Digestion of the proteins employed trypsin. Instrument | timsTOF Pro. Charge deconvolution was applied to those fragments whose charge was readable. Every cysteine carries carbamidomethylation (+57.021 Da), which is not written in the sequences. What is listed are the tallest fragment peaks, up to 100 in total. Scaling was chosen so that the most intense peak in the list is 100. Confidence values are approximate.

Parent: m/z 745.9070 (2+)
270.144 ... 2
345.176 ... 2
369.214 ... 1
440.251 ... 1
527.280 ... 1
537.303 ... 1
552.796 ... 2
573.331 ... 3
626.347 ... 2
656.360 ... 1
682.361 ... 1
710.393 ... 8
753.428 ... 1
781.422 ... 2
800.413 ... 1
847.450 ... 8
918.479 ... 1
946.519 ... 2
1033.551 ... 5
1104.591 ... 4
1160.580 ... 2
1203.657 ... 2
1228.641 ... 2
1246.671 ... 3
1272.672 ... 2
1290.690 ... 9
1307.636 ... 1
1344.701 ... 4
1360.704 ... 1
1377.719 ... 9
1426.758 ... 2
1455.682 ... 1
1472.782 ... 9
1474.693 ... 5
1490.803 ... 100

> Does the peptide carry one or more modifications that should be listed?
Negative.

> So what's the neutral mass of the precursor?
Using (m/z − 1.00728) × 2, the mass is 1489.799 Da.

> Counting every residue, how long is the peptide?
It contains 15 residues.

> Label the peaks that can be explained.
573.331 (y6) | 710.393 (y7 +H) | 847.450 (y8 +H) | 946.519 (y9 +V) | 1033.551 (y10 +S) | 1104.591 (y11 +A) | 552.796 (y11 2+) | 1203.657 (y12 +V) | 1290.690 (y13 +S) | 1377.719 (y14 +S) | 781.422 (b8) | 918.479 (b9 +H) | 1160.580 (b12 +ANG) | 1344.701 (b14 +LA) | 1272.672 (y13-H2O) | 1360.704 (y14-NH3) | 270.144 (b3-H2O) | 369.214 (b4-H2O) | 440.251 (b5-H2O) | 527.280 (b6-H2O) | 626.347 (b7-H2O) | 753.428 (a8) | 1490.803 (precursor) | 345.176 (int. SSVA)

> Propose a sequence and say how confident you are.
1. ISSVASVHHANGLAK (prob. 0.99)

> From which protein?
Cullin-4B (Cul4b, A2A432), residues 221 to 235.

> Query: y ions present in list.
y6, y7, y8, y9, y10, y11, y12, y13 and y14.

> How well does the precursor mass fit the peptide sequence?
Expected m/z 745.9073; deviation -0.5 ppm.